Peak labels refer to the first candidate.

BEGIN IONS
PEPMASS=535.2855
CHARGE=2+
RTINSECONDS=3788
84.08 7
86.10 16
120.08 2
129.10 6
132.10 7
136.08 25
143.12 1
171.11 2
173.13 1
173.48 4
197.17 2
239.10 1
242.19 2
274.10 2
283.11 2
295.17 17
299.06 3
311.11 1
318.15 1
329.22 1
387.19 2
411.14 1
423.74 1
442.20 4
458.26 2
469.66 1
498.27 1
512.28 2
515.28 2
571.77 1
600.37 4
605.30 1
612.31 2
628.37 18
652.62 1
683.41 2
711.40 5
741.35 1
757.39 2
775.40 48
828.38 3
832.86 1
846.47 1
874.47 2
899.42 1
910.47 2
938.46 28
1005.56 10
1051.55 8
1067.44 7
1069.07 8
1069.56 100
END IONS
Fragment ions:
y1 132.10
y2 295.17
y3 442.20
y5 612.31
y6 741.35
y7 828.38
b2 242.19
b3 329.22
b4 458.26
b5 515.28
b6 628.37
b7 775.40
b8 938.46
b7-CH4SO 711.40
b7-H2O 757.39
b8-CH4SO 874.47
a6 600.37
prec 1069.56
internal GL-CO 143.12
internal GL 171.11
internal SEG 274.10
internal M(+15.99)Y-CO 283.11
internal M(+15.99)Y 311.11
internal GLM(+15.99) 318.15
internal ISEG 387.19
immonium K-NH3 84.08
immonium L/I 86.10
immonium Y 136.08
Sequence: KISEGLM(+15.99)YL
Match probability: 99%
Molecular formula: C48H80N10O15S
Calculated monoisotopic mass: 1068.5525 Da
Matched intensity: 82%
Bonds covered: 7 of 8
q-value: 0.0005
From protein: Glypican-2 (GPC2, Q8N158)
Location: 323-331
Taxon: Homo sapiens
Measured neutral mass: 1068.556 Da
Order not fixed by the main ion series: K1-I2

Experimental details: Sample source (organism): Homo sapiens. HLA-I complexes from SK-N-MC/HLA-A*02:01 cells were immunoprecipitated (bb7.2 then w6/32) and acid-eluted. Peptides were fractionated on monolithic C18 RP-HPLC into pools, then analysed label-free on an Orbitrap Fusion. The sample: run type: fraction series; strain: SK-N-MC expressing HLA-A*02:01; material: cells; health: Ewing sarcoma; treatment: untreated; extract: HLA class I peptides (bb7.2 immunoprecipitation); fraction: 8. Data were acquired on peptides that had not been treated with a protease. Measurements were performed with Orbitrap Fusion as the instrument.